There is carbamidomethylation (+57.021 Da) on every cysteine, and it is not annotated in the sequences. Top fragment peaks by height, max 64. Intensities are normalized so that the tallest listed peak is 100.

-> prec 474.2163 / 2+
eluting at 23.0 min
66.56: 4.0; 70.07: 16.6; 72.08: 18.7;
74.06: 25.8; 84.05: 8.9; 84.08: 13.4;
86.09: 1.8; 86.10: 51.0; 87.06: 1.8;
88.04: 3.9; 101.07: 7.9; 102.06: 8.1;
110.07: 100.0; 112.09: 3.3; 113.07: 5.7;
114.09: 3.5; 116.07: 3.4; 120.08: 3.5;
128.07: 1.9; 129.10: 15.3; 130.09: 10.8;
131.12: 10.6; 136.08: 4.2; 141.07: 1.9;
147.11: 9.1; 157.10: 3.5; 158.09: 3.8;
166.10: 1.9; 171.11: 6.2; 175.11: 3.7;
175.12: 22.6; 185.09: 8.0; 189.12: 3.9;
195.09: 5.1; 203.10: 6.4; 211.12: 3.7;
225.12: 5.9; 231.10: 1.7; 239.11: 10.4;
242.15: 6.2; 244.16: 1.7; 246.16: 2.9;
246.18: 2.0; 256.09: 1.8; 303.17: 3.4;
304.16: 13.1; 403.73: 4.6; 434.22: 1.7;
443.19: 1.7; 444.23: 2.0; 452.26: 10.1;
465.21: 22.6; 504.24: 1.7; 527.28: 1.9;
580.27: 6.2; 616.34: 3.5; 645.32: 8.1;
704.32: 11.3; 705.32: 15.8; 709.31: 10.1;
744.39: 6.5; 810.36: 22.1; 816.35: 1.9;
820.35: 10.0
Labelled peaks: y(1) (175.12), y(2) (304.16), y(4) (580.27), y(5) (709.31), y(6) (810.36), b(2) (239.11), y(1)-NH3 (158.09), a(2) (211.12), precursor-H2O^2 (465.21), immonium T (74.06), immonium E-H2O (84.05), immonium E (102.06), immonium H (110.07), immonium R-NH3 (112.09), immonium F (120.08)
Suggested sequence: HTEFEER
Match confidence: near certain, 99%
Mods: none; Calculated monoisotopic mass: 946.4145 Da; Matched intensity: 44%; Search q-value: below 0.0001; Taxon: Homo sapiens

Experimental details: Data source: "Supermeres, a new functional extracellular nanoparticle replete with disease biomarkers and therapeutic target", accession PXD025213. Species sampled: Homo sapiens. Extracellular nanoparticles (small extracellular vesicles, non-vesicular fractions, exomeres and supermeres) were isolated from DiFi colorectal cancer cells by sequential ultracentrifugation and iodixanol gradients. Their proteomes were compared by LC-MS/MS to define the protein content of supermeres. Digestion was done with trypsin. Which instrument and fragmentation? Q Exactive Plus and HCD.